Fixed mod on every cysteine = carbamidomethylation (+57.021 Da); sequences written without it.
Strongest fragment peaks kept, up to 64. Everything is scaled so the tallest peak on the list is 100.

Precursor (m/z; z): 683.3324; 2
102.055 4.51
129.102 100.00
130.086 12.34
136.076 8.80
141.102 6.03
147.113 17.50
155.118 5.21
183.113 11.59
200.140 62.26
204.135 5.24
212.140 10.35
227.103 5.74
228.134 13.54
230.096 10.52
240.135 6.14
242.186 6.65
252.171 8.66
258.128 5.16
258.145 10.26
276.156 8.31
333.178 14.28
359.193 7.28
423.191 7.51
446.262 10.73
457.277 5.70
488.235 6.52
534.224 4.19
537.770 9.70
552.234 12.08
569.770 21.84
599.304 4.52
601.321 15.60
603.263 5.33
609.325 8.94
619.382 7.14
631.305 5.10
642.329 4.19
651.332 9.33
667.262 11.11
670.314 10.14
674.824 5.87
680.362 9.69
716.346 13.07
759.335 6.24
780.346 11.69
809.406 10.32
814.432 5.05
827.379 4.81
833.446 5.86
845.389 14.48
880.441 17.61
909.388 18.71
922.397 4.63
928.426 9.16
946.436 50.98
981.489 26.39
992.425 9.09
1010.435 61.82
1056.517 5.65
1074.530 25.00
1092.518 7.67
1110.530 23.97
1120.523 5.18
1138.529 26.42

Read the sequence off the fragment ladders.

The precursor ion at m/z 683.3324 carries charge 2+, so its neutral mass is 1364.650 Da.

y ladder, read from the C-terminal end, beginning with water plus a proton (19.018):
y1 147.113: +128.095 = K
y2 276.156: +129.043 = E
y3 423.191: +147.035 = M(+15.99)
y4 552.234: +129.043 = E
y5 667.262: +115.028 = D
y6 780.346: +113.084 = L/I
y7 909.388: +129.042 = E
y8 1010.435: +101.047 = T
y9 1138.529: +128.094 = K
From the end of the y ladder to the whole peptide (MH+): 227.13 = possibly A + R, or L/I + N, or Q + V (order not shown)

In the b series, reading runs from the N-terminus and begins at a proton (1.007):
b2 228.134: +227.127 = possibly A + R, or L/I + N, or Q + V (order not shown)
b4 457.277: +229.143 = possibly K + T (order not shown)
b ion 814.432: +357.155 = a stretch that the mass alone does not identify

Partial sequence: [227.127 Da]KTELDEM[Oxidation]EK. L is written for L/I.

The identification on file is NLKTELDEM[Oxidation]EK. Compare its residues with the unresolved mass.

227.127 = NL (calculated 227.127)
Whole peptide: calculated 1364.649 Da, measured 1364.650.

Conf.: confident, 99%
Assignments:
mz,ion
102.055,E immonium
129.102,y1-18
130.086,y1-17
147.113,y1
200.140,a2
228.134,b2
258.145,y2-18
276.156,y2
359.193,y3-64
423.191,y3
457.277,b4
488.235,y4-64
534.224,y4-18
537.770,y9-64^2
552.234,y4
569.770,y9^2
603.263,y5-64
651.332,precursor-64^2
667.262,y5
674.824,precursor-17^2
716.346,y6-64
780.346,y6
814.432,b7
845.389,y7-64
909.388,y7
946.436,y8-64
992.425,y8-18
1010.435,y8
1074.530,y9-64
1120.523,y9-18
1138.529,y9